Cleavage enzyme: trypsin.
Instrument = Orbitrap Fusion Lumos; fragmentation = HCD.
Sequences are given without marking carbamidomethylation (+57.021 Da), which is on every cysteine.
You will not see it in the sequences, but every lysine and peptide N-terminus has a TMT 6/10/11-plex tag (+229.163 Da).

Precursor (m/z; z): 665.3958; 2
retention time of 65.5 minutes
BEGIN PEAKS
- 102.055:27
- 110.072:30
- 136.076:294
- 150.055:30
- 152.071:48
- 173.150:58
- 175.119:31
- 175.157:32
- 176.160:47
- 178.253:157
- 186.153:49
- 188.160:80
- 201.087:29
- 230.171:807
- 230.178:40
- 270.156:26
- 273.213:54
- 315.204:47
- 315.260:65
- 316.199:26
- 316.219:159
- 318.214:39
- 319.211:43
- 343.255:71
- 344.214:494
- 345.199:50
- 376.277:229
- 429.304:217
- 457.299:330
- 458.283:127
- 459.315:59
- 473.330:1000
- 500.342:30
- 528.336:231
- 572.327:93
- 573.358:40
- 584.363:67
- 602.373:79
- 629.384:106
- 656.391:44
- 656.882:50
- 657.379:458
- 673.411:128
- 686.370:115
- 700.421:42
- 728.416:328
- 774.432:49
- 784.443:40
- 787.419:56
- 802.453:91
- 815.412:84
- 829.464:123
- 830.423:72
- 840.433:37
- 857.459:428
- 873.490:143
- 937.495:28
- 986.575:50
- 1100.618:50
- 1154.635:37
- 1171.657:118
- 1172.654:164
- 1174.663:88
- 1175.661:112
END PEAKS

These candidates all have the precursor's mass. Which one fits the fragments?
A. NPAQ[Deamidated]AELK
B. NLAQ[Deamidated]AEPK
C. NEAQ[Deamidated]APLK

Option B. For the b and y ions, the match counts are 3 for A, 13 for B and 3 for C.

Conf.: firm
Matched peaks: 376.277: y1, 473.330: y2, 602.373: y3, 673.411: y4, 802.453: y5, 873.490: y6, 986.575: y7, 344.214: b1, 457.299: b2, 528.336: b3, 657.379: b4, 728.416: b5, 857.459: b6, 584.363: y3-18, 784.443: y5-18, 840.433: b6-17, 937.495: b7-17, 316.219: a1, 429.304: a2, 500.342: a3, 629.384: a4, 700.421: a5, 829.464: a6, 656.391: p-18(2+), 656.882: p-17(2+), 201.087: int. AQ[Deamidated], 102.055: imm(E), 230.171: intact tag